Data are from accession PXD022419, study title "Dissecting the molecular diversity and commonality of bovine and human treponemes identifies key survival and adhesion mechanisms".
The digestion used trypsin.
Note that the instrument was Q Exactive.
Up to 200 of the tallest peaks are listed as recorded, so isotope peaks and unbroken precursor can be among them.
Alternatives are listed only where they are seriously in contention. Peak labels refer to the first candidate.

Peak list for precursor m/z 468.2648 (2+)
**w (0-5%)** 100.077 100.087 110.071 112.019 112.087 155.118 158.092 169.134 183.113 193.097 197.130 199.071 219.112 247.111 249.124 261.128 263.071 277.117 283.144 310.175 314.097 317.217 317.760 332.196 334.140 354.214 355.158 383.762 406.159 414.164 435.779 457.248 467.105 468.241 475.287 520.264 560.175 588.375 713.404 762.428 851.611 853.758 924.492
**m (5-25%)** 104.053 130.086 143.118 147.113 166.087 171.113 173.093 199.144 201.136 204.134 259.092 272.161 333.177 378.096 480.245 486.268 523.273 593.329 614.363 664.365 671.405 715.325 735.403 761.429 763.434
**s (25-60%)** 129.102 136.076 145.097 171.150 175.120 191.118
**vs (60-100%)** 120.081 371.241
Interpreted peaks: imm(F) at 120.081, y1-H2O at 129.102, a2 at 145.097, b2 at 173.093, y6 at 664.365, y1 at 147.113, y7 at 763.434, y3 at 333.177, y4 at 480.245, y1-NH3 at 130.086, y5 at 593.329, b3 at 272.161, internal ALF at 332.196, internal FAD at 334.140
Best candidate: TAVALFADK
Certainty: 99%
Next best: none close
Chemical formula: C43H70N10O13
Error: +2.8 ppm
Share of listed intensity explained: 39%
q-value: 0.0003
Residues whose order the peaks leave open: T1-A2, A7-D8
Likely also present: VM(ox)DDYFKDPVR [z=3] - y1 at 175.120, b2 at 247.111, y3 at 371.241, y4 at 486.268, y5 at 614.363, y6 at 761.429, y7 at 924.492